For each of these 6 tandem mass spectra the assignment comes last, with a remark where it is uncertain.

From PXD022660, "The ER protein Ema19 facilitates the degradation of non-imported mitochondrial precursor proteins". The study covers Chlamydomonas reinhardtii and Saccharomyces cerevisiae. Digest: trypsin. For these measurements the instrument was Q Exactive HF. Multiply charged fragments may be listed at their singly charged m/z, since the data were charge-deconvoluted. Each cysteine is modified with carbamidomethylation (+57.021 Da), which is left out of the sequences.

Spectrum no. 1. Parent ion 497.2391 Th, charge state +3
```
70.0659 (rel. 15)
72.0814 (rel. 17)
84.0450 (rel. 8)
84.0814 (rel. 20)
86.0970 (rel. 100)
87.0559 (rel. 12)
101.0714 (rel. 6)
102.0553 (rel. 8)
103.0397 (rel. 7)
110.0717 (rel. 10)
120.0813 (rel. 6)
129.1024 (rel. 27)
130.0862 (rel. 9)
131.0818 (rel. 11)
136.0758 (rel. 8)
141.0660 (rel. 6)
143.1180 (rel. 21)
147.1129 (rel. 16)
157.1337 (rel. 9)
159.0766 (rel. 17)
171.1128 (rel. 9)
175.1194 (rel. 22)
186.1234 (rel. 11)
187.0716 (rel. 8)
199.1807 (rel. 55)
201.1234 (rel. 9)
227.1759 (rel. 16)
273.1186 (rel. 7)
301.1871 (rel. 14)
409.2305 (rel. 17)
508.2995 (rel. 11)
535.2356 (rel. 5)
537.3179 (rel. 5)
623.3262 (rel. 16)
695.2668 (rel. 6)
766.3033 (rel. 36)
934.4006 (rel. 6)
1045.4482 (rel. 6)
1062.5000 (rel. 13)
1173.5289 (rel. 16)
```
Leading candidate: ADLQGSEDHSFRK
ID confidence: 80%
Other possibilities: other 20%
Peaks accounted for:
```
70.0659 (rel. 15) n/a
72.0814 (rel. 17) n/a
84.0450 (rel. 8) immonium E-H2O
84.0814 (rel. 20) immonium K-NH3
86.0970 (rel. 100) immonium L/I
87.0559 (rel. 12) n/a
101.0714 (rel. 6) immonium Q
102.0553 (rel. 8) immonium E
103.0397 (rel. 7) n/a
110.0717 (rel. 10) immonium H
120.0813 (rel. 6) immonium F
129.1024 (rel. 27) y1-H2O
130.0862 (rel. 9) y1-NH3
131.0818 (rel. 11) n/a
136.0758 (rel. 8) n/a
141.0660 (rel. 6) n/a
143.1180 (rel. 21) n/a
147.1129 (rel. 16) y1
157.1337 (rel. 9) n/a
159.0766 (rel. 17) a2
171.1128 (rel. 9) n/a
175.1194 (rel. 22) n/a
186.1234 (rel. 11) n/a
187.0716 (rel. 8) b2
199.1807 (rel. 55) n/a
201.1234 (rel. 9) n/a
227.1759 (rel. 16) n/a
273.1186 (rel. 7) internal QGS
301.1871 (rel. 14) n/a
409.2305 (rel. 17) n/a
508.2995 (rel. 11) n/a
535.2356 (rel. 5) n/a
537.3179 (rel. 5) y4
623.3262 (rel. 16) n/a
695.2668 (rel. 6) n/a
766.3033 (rel. 36) n/a
934.4006 (rel. 6) n/a
1045.4482 (rel. 6) n/a
1062.5000 (rel. 13) y9
1173.5289 (rel. 16) y10-NH3
```

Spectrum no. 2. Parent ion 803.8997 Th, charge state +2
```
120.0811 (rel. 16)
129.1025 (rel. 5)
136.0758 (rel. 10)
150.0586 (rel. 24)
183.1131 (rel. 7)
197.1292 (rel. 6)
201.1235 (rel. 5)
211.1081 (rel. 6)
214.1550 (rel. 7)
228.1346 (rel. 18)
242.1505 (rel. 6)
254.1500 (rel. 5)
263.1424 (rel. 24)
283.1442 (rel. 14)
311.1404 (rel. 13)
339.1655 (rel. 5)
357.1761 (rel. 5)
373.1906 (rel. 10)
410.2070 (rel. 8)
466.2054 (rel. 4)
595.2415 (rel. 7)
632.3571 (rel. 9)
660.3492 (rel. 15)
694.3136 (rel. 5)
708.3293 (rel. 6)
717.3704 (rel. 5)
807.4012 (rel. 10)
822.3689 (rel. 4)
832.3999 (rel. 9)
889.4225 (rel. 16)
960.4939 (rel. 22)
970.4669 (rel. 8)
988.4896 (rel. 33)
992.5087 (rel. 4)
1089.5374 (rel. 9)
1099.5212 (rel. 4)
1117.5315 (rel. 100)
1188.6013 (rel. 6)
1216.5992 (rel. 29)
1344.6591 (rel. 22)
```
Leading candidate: FYVLHGDGVEVQLM
ID confidence: 99%
Peaks accounted for:
```
120.0811 (rel. 16) immonium F
129.1025 (rel. 5) n/a
136.0758 (rel. 10) immonium Y
150.0586 (rel. 24) y1
183.1131 (rel. 7) n/a
197.1292 (rel. 6) n/a
201.1235 (rel. 5) n/a
211.1081 (rel. 6) n/a
214.1550 (rel. 7) internal QL-CO
228.1346 (rel. 18) internal VQ
242.1505 (rel. 6) internal QL
254.1500 (rel. 5) n/a
263.1424 (rel. 24) y2
283.1442 (rel. 14) a2
311.1404 (rel. 13) b2
339.1655 (rel. 5) internal EVQ-H2O
357.1761 (rel. 5) internal EVQ
373.1906 (rel. 10) y3-H2O
410.2070 (rel. 8) b3
466.2054 (rel. 4) n/a
595.2415 (rel. 7) n/a
632.3571 (rel. 9) a5
660.3492 (rel. 15) b5
694.3136 (rel. 5) n/a
708.3293 (rel. 6) n/a
717.3704 (rel. 5) b6
807.4012 (rel. 10) n/a
822.3689 (rel. 4) n/a
832.3999 (rel. 9) b7
889.4225 (rel. 16) b8
960.4939 (rel. 22) a9
970.4669 (rel. 8) n/a
988.4896 (rel. 33) b9
992.5087 (rel. 4) n/a
1089.5374 (rel. 9) a10
1099.5212 (rel. 4) b10-H2O
1117.5315 (rel. 100) b10
1188.6013 (rel. 6) a11
1216.5992 (rel. 29) b11
1344.6591 (rel. 22) b12
```

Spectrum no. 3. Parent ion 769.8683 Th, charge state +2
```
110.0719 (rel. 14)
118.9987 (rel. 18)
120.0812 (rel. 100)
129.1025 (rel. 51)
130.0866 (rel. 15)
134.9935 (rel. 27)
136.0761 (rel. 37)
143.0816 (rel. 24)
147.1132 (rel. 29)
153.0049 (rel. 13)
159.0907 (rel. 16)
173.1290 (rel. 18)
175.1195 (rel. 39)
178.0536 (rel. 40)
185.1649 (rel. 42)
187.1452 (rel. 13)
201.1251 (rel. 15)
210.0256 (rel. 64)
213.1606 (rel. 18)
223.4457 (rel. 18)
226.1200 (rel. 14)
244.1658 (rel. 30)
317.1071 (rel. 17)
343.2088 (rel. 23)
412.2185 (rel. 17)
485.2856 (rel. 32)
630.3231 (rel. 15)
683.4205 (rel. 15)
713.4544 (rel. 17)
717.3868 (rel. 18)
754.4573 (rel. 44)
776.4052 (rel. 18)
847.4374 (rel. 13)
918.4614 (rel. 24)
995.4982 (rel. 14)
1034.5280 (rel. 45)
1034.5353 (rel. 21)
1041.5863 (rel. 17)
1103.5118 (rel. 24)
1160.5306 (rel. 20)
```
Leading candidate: SPQVFASSGGNAGFAAA
ID confidence: 70%
Other possibilities: other 30%
Peaks accounted for:
```
110.0719 (rel. 14) n/a
118.9987 (rel. 18) n/a
120.0812 (rel. 100) immonium F
129.1025 (rel. 51) n/a
130.0866 (rel. 15) n/a
134.9935 (rel. 27) n/a
136.0761 (rel. 37) n/a
143.0816 (rel. 24) y2-H2O
147.1132 (rel. 29) n/a
153.0049 (rel. 13) n/a
159.0907 (rel. 16) n/a
173.1290 (rel. 18) n/a
175.1195 (rel. 39) n/a
178.0536 (rel. 40) n/a
185.1649 (rel. 42) n/a
187.1452 (rel. 13) n/a
201.1251 (rel. 15) n/a
210.0256 (rel. 64) n/a
213.1606 (rel. 18) n/a
223.4457 (rel. 18) n/a
226.1200 (rel. 14) n/a
244.1658 (rel. 30) n/a
317.1071 (rel. 17) n/a
343.2088 (rel. 23) n/a
412.2185 (rel. 17) b4
485.2856 (rel. 32) n/a
630.3231 (rel. 15) b6
683.4205 (rel. 15) n/a
713.4544 (rel. 17) n/a
717.3868 (rel. 18) n/a
754.4573 (rel. 44) n/a
776.4052 (rel. 18) n/a
847.4374 (rel. 13) n/a
918.4614 (rel. 24) n/a
995.4982 (rel. 14) n/a
1034.5280 (rel. 45) n/a
1034.5353 (rel. 21) n/a
1041.5863 (rel. 17) n/a
1103.5118 (rel. 24) b12
1160.5306 (rel. 20) b13
```

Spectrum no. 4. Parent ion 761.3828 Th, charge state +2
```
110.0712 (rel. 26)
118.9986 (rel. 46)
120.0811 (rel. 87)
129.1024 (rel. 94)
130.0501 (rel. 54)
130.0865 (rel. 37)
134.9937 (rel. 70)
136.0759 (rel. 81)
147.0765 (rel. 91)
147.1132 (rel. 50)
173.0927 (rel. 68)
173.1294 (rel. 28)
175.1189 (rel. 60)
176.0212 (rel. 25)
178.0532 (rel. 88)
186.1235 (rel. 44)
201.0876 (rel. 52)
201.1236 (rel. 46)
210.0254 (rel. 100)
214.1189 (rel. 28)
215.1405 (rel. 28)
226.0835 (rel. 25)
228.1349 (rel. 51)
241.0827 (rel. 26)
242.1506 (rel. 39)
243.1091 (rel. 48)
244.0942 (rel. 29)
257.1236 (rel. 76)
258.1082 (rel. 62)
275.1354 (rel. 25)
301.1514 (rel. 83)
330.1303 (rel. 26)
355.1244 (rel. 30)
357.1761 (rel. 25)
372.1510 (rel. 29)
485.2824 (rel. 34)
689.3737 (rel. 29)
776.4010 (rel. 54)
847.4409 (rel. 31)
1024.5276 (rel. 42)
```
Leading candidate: TAQLSLQDYLNQQ
ID confidence: 70%
Other possibilities: other 30%
Peaks accounted for:
```
110.0712 (rel. 26) n/a
118.9986 (rel. 46) n/a
120.0811 (rel. 87) n/a
129.1024 (rel. 94) n/a
130.0501 (rel. 54) y1-NH3
130.0865 (rel. 37) n/a
134.9937 (rel. 70) n/a
136.0759 (rel. 81) immonium Y
147.0765 (rel. 91) y1
147.1132 (rel. 50) n/a
173.0927 (rel. 68) b2
173.1294 (rel. 28) n/a
175.1189 (rel. 60) n/a
176.0212 (rel. 25) n/a
178.0532 (rel. 88) n/a
186.1235 (rel. 44) n/a
201.0876 (rel. 52) n/a
201.1236 (rel. 46) n/a
210.0254 (rel. 100) n/a
214.1189 (rel. 28) n/a
215.1405 (rel. 28) n/a
226.0835 (rel. 25) n/a
228.1349 (rel. 51) n/a
241.0827 (rel. 26) n/a
242.1506 (rel. 39) n/a
243.1091 (rel. 48) n/a
244.0942 (rel. 29) n/a
257.1236 (rel. 76) y2-H2O
258.1082 (rel. 62) y2-NH3
275.1354 (rel. 25) y2
301.1514 (rel. 83) b3
330.1303 (rel. 26) n/a
355.1244 (rel. 30) n/a
357.1761 (rel. 25) internal LQD
372.1510 (rel. 29) y3-NH3
485.2824 (rel. 34) n/a
689.3737 (rel. 29) n/a
776.4010 (rel. 54) n/a
847.4409 (rel. 31) n/a
1024.5276 (rel. 42) n/a
```

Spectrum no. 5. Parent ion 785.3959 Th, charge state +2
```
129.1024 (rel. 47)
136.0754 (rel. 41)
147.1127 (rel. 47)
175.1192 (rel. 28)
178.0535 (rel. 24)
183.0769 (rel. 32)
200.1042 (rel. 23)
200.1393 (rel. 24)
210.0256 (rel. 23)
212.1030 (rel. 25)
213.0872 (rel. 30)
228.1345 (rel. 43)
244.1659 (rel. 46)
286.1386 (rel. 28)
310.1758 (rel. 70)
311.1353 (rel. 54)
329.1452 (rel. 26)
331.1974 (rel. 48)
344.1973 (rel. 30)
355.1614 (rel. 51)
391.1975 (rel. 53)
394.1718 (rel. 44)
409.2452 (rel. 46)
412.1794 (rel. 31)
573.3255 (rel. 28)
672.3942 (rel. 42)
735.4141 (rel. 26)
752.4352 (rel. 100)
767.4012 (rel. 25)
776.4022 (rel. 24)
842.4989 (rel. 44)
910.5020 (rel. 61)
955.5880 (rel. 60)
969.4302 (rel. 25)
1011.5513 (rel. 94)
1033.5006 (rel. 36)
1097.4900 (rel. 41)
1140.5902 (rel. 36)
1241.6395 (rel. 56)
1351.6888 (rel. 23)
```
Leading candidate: EAQTETGTPFVVYK
ID confidence: 99%
Peaks accounted for:
```
129.1024 (rel. 47) y1-H2O
136.0754 (rel. 41) immonium Y
147.1127 (rel. 47) y1
175.1192 (rel. 28) n/a
178.0535 (rel. 24) n/a
183.0769 (rel. 32) b2-H2O
200.1042 (rel. 23) internal AQ
200.1393 (rel. 24) n/a
210.0256 (rel. 23) n/a
212.1030 (rel. 25) n/a
213.0872 (rel. 30) n/a
228.1345 (rel. 43) n/a
244.1659 (rel. 46) n/a
286.1386 (rel. 28) n/a
310.1758 (rel. 70) y2
311.1353 (rel. 54) b3-H2O
329.1452 (rel. 26) b3
331.1974 (rel. 48) n/a
344.1973 (rel. 30) internal PFV
355.1614 (rel. 51) n/a
391.1975 (rel. 53) n/a
394.1718 (rel. 44) n/a
409.2452 (rel. 46) y3
412.1794 (rel. 31) b4-H2O
573.3255 (rel. 28) n/a
672.3942 (rel. 42) n/a
735.4141 (rel. 26) y6-NH3
752.4352 (rel. 100) y6
767.4012 (rel. 25) n/a
776.4022 (rel. 24) n/a
842.4989 (rel. 44) n/a
910.5020 (rel. 61) y8
955.5880 (rel. 60) n/a
969.4302 (rel. 25) n/a
1011.5513 (rel. 94) y9
1033.5006 (rel. 36) n/a
1097.4900 (rel. 41) n/a
1140.5902 (rel. 36) y10
1241.6395 (rel. 56) y11
1351.6888 (rel. 23) y12-H2O
```

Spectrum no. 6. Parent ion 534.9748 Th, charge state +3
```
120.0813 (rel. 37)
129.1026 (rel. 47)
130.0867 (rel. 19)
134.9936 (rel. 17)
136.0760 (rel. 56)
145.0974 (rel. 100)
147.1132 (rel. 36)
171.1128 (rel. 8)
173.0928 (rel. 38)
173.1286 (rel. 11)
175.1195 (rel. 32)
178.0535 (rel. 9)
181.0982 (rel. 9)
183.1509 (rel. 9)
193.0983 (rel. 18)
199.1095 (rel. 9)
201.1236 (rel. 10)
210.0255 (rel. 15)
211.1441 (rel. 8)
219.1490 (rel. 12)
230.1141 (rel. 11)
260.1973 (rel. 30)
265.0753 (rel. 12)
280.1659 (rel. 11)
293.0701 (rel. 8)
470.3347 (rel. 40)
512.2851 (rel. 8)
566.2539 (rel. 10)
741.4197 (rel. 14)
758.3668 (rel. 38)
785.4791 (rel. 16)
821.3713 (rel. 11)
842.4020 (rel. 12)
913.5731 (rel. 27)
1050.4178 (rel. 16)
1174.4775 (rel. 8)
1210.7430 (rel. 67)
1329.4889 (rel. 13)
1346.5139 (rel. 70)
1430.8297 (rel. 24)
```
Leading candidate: TAGYPTVKDTVPILK
ID confidence: 99%
Peaks accounted for:
```
120.0813 (rel. 37) n/a
129.1026 (rel. 47) y1-H2O
130.0867 (rel. 19) y1-NH3
134.9936 (rel. 17) n/a
136.0760 (rel. 56) immonium Y
145.0974 (rel. 100) a2
147.1132 (rel. 36) y1
171.1128 (rel. 8) internal PT-CO
173.0928 (rel. 38) b2
173.1286 (rel. 11) internal TV-CO
175.1195 (rel. 32) n/a
178.0535 (rel. 9) n/a
181.0982 (rel. 9) internal PT-H2O
183.1509 (rel. 9) internal PI-CO
193.0983 (rel. 18) n/a
199.1095 (rel. 9) internal PT
201.1236 (rel. 10) internal TV
210.0255 (rel. 15) n/a
211.1441 (rel. 8) internal PI
219.1490 (rel. 12) n/a
230.1141 (rel. 11) b3
260.1973 (rel. 30) y2
265.0753 (rel. 12) n/a
280.1659 (rel. 11) n/a
293.0701 (rel. 8) n/a
470.3347 (rel. 40) y4
512.2851 (rel. 8) n/a
566.2539 (rel. 10) n/a
741.4197 (rel. 14) n/a
758.3668 (rel. 38) n/a
785.4791 (rel. 16) y7
821.3713 (rel. 11) n/a
842.4020 (rel. 12) n/a
913.5731 (rel. 27) y8
1050.4178 (rel. 16) n/a
1174.4775 (rel. 8) n/a
1210.7430 (rel. 67) y11
1329.4889 (rel. 13) n/a
1346.5139 (rel. 70) n/a
1430.8297 (rel. 24) y13
```